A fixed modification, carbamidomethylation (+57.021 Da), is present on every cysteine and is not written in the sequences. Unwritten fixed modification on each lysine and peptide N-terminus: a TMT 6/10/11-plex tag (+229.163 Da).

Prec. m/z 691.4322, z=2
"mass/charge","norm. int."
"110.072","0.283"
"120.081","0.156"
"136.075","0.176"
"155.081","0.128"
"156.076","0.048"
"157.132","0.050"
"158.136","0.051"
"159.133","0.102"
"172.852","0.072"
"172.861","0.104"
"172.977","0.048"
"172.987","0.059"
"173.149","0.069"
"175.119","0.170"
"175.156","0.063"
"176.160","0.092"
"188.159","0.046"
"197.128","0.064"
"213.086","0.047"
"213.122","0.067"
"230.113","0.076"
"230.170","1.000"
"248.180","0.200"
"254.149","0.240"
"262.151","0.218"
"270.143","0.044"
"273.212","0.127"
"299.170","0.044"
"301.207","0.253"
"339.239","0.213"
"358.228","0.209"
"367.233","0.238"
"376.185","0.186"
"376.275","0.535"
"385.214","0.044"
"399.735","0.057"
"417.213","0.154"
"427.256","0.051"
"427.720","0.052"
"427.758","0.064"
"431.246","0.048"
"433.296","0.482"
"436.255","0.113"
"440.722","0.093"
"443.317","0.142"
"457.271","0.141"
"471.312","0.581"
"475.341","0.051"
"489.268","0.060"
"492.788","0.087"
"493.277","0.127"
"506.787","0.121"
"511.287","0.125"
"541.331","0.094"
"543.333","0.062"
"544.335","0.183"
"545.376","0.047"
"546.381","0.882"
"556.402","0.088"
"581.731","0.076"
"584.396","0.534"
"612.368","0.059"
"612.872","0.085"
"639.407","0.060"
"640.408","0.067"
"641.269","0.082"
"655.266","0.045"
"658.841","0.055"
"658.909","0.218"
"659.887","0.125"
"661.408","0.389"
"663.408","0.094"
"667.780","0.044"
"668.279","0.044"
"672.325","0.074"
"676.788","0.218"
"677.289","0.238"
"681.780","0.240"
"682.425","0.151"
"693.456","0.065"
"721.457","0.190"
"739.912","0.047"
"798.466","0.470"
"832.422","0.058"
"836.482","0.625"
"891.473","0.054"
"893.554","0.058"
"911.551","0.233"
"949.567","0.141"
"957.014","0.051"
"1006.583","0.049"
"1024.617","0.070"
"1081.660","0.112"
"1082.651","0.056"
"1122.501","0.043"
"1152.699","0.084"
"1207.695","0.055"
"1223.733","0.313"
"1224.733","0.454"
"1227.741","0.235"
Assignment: AGLLHDIGK
Match probability: 60%
Not ruled out: AGILHDIGK (35%)
Measured neutral mass: 1380.850 Da
Peaks accounted for (first sequence):
* 230.170 = tag ion
* 546.381 = y3
* 836.482 = b6
* 471.312 = b3
* 376.275 = y1
* 584.396 = b4
* 433.296 = y2
* 798.466 = y5
* 661.408 = y4
* 110.072 = imm(H)
* 301.207 = b1
* 911.551 = y6
* 358.228 = b2
* 721.457 = b5
* 682.425 = prec-H2O^2
* 443.317 = a3
* 949.567 = b7
* 273.212 = a1
* 1081.660 = y8
* 541.331 = y8^2
* 556.402 = a4
* 693.456 = a5
* 399.735 = y5^2
* 1006.583 = b8

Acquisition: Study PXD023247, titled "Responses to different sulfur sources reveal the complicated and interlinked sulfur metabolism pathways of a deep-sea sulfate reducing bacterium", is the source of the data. Organism of origin: Oceanidesulfovibrio marinus. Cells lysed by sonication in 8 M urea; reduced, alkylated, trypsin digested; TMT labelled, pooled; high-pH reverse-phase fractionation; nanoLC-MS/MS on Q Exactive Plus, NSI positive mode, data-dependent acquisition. Sample conditions: run type: fraction series; strain: CS1; material: cells. Digestion of the proteins employed trypsin. Data were collected with HCD fragmentation on Q Exactive Plus.